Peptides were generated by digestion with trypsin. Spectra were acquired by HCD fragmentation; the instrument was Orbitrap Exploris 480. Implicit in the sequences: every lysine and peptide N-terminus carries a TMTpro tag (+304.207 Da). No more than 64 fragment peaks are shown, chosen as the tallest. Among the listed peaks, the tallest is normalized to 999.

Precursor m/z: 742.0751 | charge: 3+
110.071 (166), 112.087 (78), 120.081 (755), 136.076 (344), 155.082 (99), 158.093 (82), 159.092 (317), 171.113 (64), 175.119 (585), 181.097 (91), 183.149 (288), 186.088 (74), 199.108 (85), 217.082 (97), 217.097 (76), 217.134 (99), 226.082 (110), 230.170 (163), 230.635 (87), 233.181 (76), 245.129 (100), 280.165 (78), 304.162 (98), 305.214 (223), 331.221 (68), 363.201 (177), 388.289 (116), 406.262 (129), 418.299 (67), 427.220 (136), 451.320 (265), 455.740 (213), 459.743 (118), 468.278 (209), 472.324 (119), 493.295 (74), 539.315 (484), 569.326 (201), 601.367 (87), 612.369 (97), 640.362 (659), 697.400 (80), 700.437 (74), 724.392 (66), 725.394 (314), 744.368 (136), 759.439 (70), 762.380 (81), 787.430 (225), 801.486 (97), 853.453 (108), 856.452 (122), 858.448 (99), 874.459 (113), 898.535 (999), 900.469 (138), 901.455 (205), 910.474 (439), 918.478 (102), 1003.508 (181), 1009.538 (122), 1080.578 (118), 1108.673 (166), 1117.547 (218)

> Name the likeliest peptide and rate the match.
YAWQGVALLPFVDERR (0.99)

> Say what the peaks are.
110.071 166 unassigned
112.087 78 immonium R-NH3
120.081 755 immonium F
136.076 344 immonium Y
155.082 99 unassigned
158.093 82 y1-NH3+
159.092 317 immonium W
171.113 64 unassigned
175.119 585 y1+
181.097 91 unassigned
183.149 288 unassigned
186.088 74 unassigned
199.108 85 unassigned
217.082 97 unassigned
217.097 76 unassigned
217.134 99 unassigned
226.082 110 unassigned
230.170 163 unassigned
230.635 87 y3++
233.181 76 unassigned
245.129 100 unassigned
280.165 78 unassigned
304.162 98 unassigned
305.214 223 cleaved tag
331.221 68 y2+
363.201 177 unassigned
388.289 116 unassigned
406.262 129 unassigned
418.299 67 unassigned
427.220 136 unassigned
451.320 265 unassigned
455.740 213 unassigned
459.743 118 y7++
468.278 209 b1+
472.324 119 unassigned
493.295 74 unassigned
539.315 484 b2+
569.326 201 unassigned
601.367 87 unassigned
612.369 97 unassigned
640.362 659 unassigned
697.400 80 a3+
700.437 74 unassigned
724.392 66 unassigned
725.394 314 b3+
744.368 136 int PFVDER
759.439 70 unassigned
762.380 81 unassigned
787.430 225 unassigned
801.486 97 unassigned
853.453 108 b4+
856.452 122 unassigned
858.448 99 unassigned
874.459 113 unassigned
898.535 999 unassigned
900.469 138 y7-H2O+
901.455 205 y7-NH3+
910.474 439 b5+
918.478 102 y7+
1003.508 181 unassigned
1009.538 122 b6+
1080.578 118 b7+
1108.673 166 unassigned
1117.547 218 unassigned

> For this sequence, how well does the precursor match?
Calc. m/z 742.0781, error -4.1 ppm.